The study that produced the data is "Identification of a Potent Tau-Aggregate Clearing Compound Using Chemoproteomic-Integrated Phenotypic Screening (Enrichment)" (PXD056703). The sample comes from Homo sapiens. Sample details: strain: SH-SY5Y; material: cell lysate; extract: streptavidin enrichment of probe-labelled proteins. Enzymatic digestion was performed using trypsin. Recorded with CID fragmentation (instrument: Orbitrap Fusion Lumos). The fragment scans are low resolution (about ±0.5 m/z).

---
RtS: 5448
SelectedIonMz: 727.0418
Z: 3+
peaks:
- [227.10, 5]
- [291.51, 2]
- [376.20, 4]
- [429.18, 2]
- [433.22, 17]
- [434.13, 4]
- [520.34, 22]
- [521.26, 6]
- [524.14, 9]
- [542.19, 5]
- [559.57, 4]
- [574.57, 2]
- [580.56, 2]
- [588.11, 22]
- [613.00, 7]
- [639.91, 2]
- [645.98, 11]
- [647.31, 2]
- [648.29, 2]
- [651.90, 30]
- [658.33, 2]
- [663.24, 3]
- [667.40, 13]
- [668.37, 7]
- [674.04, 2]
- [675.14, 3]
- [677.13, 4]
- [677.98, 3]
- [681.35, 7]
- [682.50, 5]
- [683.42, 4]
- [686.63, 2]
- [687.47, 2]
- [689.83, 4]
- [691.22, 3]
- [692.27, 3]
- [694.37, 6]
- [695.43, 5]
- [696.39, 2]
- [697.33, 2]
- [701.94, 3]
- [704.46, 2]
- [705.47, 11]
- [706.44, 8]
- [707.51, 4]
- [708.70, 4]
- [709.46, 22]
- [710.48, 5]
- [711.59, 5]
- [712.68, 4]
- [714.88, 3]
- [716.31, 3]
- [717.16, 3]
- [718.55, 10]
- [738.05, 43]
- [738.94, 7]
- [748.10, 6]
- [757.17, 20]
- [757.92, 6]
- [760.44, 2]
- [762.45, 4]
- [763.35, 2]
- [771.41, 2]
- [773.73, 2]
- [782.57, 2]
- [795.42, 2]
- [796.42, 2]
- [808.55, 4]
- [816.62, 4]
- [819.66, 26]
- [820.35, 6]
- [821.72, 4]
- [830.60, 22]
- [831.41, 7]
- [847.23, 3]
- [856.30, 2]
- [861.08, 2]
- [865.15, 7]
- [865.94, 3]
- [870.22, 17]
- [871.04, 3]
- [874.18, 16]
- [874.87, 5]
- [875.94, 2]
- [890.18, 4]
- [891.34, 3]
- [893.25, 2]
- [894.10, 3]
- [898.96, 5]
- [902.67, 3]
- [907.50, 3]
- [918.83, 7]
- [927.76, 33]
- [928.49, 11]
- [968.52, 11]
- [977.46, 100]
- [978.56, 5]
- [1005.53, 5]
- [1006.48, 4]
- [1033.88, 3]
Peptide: IIVDTYGGWGAHGGGAFSGK(tmt)
Estimated confidence: very strong
Elemental formula: C97[13C]4H148N25[15N]O28
Calculated monoisotopic mass: 2178.1061 Da
Explained intensity: 61%
Backbone bonds with an ion: 12 of 19
Neutral mass: 2178.104 Da
Residues whose order the peaks leave open: G8-W9, G10-G14, G15-A16
Matched peaks: y1 at 376.20, y2 at 433.22, y3 at 520.34, y4 at 667.40, y6 at 795.42, y11++ at 588.11, y13++ at 709.46, y14++ at 738.05, y15++ at 819.66, y16++ at 870.22, y17++ at 927.76, y18++ at 977.46, y18+++ at 651.90, b2 at 227.10, b6 at 705.47, b7 at 762.45, b9 at 1005.53, b16++ at 757.17, b17++ at 830.60, b18++ at 874.18, y9++ or b5-H2O at 524.14, y2 iso1 at 434.13, y3 iso1 at 521.26, y4 iso1 at 668.37, b7 iso1 at 763.35, b9 iso1 at 1006.48